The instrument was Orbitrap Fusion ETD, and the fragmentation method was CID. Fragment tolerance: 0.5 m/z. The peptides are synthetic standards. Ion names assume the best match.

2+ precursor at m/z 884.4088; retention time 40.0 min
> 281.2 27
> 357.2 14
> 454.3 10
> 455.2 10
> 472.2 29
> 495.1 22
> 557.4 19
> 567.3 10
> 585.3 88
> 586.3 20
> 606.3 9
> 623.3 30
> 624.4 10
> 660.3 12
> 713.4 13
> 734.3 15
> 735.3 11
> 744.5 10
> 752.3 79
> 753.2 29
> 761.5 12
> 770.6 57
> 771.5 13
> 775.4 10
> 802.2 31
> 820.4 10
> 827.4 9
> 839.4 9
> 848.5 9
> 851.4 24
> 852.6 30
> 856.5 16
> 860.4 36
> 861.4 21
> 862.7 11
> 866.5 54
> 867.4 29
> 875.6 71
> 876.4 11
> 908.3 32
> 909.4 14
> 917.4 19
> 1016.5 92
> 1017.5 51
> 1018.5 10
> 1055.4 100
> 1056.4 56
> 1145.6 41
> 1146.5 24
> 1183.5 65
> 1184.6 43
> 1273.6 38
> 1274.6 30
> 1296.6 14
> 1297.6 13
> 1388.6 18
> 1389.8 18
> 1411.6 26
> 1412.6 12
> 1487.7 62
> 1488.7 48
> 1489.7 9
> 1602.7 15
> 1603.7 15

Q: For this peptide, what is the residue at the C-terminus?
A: Methionine, i.e. M.

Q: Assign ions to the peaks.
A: y2 at 281.2, y4 at 495.1, y5 at 623.3, y6 at 752.3, y7 at 851.4, y8 at 908.3, y9 at 1055.4, y10 at 1183.5, y11 at 1296.6, y12 at 1411.6, y13^2 at 770.6, b3 at 357.2, b4 at 472.2, b5 at 585.3, b6 at 713.4, b7 at 860.4, b8 at 917.4, b9 at 1016.5, b10 at 1145.6, b11 at 1273.6, b12 at 1388.6, b13 at 1487.7, b13^2 at 744.5, b14 at 1602.7, b14^2 at 802.2, y5-NH3 at 606.3, y6-H2O at 734.3, y13-H2O^2 at 761.5, b4-H2O at 454.3, b5-H2O at 567.3, a5 at 557.4, precursor-H2O^2 at 875.6, b5 isotope at 586.3, y5 isotope at 624.4, y6 isotope at 753.2, b7 isotope at 861.4, y8 isotope at 909.4, b9 isotope at 1017.5, y9 isotope at 1056.4, b10 isotope at 1146.5, y10 isotope at 1184.6, b11 isotope at 1274.6, y11 isotope at 1297.6, b12 isotope at 1389.8, y12 isotope at 1412.6, b13 isotope at 1488.7, b14 isotope at 1603.7

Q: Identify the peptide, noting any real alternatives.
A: DIQDLKFGVEQDVDM(+15.99), probability 99%

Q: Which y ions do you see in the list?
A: y2, y4, y5, y6, y7, y8, y9, y10, y11, y12 and y13.

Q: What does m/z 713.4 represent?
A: mz=713.4; ion=b6; description=the first 6 residues (DIQDLK), charge 1+

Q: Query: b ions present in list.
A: b3, b4, b5, b6, b7, b8, b9, b10, b11, b12, b13 and b14.

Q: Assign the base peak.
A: m/z 1055.4 is labelled y9, which refers to the last 9 residues (FGVEQDVDM), charge 1+.